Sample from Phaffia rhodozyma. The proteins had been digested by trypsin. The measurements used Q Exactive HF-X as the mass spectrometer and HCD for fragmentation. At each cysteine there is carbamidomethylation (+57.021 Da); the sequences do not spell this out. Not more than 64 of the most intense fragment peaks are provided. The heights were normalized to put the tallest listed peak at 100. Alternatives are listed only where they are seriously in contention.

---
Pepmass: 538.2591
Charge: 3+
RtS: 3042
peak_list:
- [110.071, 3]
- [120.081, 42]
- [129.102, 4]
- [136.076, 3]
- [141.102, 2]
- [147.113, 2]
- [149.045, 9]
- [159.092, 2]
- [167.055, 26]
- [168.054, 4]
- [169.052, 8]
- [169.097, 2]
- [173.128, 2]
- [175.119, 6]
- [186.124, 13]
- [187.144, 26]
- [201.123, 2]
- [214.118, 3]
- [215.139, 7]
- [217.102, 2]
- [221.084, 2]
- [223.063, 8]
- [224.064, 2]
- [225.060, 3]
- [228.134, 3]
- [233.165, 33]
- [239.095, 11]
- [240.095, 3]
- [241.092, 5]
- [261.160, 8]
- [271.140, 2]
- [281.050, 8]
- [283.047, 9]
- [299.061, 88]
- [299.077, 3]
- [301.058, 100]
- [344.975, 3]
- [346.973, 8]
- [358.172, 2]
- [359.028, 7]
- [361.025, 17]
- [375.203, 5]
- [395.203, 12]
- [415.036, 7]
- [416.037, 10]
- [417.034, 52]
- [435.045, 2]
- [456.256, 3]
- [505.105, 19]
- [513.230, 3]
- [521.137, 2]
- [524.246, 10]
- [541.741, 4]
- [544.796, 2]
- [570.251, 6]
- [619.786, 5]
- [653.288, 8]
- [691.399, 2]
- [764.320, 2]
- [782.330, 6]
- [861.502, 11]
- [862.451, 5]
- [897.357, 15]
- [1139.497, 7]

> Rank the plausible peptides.
  FLNVK[GG]DEEEGYR, probability 99%

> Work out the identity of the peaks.
120.081,imm. F
233.165,a2
897.357,y7
395.203,y3
524.246,y4
653.288,y5
261.160,b2
1139.497,y8
570.251,y8 2+
782.330,y6
175.119,y1
619.786,y9 2+
375.203,b3
456.256,b4-H2O
136.076,imm. Y
764.320,y6-H2O
358.172,b3-NH3

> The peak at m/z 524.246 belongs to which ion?
m/z 524.246 is assigned as y4, that is, the last 4 residues (EGYR), charge 1+.

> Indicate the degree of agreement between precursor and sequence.
A theoretical m/z of 538.2582 puts the error at +1.6 ppm.